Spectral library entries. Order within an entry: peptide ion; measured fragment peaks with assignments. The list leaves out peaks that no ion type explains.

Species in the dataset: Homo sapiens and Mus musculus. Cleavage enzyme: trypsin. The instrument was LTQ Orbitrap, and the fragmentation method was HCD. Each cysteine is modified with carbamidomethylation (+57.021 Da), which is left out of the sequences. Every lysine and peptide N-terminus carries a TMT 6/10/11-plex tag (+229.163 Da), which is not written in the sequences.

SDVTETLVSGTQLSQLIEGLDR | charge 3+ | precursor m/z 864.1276
(1516.788;210) "y14"
(1429.755;116) "y13"
(1143.630;314) "y10"
(1074.584;347) "b8"
(1030.549;612) "y9"
(975.517;641) "b7"
(957.506;296) "b7-H2O"
(947.523;102) "a7"
(943.516;113) "y8"
(926.490;99) "y8-NH3"
(862.432;960) "b6"
(844.422;813) "b6-H2O"
(815.460;234) "y7"
(761.386;727) "b5"
(702.375;202) "y6"
(632.344;359) "b4"
(614.335;98) "b4-H2O"
(589.292;235) "y5"
(531.297;278) "b3"
(460.250;474) "y4"
(432.228;337) "b2"
(329.181;196) "QLS internal"
(290.145;95) "y2"
(273.118;117) "y2-NH3"
(242.149;104) "QL internal"
(230.169;999) "whole tag"
(229.117;100) "LD internal"
(216.097;189) "SQ internal"
(175.118;518) "y1"
(158.092;113) "y1-NH3"
Est. probability: 0.99